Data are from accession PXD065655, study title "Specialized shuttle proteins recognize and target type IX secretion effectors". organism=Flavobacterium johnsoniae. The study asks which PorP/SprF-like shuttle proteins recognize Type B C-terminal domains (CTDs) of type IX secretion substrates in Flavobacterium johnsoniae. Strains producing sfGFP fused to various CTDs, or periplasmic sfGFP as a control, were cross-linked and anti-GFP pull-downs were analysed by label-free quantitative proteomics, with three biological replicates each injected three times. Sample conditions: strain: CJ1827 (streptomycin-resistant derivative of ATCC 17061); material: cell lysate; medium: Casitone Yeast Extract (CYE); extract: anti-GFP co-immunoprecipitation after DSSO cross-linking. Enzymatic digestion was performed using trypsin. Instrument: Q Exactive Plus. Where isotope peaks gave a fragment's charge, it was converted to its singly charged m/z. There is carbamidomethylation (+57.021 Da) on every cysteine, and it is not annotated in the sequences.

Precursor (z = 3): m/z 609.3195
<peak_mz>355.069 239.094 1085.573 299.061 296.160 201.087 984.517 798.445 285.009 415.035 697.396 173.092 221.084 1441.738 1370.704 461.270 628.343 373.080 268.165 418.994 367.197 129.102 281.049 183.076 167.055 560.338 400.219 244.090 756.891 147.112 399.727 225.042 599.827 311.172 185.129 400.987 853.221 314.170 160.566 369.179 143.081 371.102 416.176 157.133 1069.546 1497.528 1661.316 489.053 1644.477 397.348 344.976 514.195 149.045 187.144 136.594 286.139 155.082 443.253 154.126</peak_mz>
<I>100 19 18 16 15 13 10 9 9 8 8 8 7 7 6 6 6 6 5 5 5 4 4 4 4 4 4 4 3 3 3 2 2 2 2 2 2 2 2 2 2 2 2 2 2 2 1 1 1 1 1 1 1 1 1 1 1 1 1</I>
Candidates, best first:
#1 EAIAADGLTWTHVSNLK, probability 0.99
Modified residues: none | Error: -0.2 ppm | Share of listed intensity explained: 38% | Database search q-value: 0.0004 | Species: Flavobacterium johnsoniae | Order not fixed by the main ion series: E1-A2, S14-L16
Assigned peaks: 1085.573 (y9) | 296.160 (b3-H2O) | 201.087 (b2) | 984.517 (y8) | 798.445 (y7) | 697.396 (y6) | 173.092 (a2) | 1441.738 (y13) | 1370.704 (y12) | 461.270 (y4) | 628.343 (y11^2) | 367.197 (b4-H2O) | 129.102 (y1-H2O) | 183.076 (b2-H2O) | 560.338 (y5) | 244.090 (int ADG) | 756.891 (y14^2) | 147.112 (y1) | 399.727 (y7^2) | 599.827 (y10^2) | 314.170 (b3) | 286.139 (int DGL)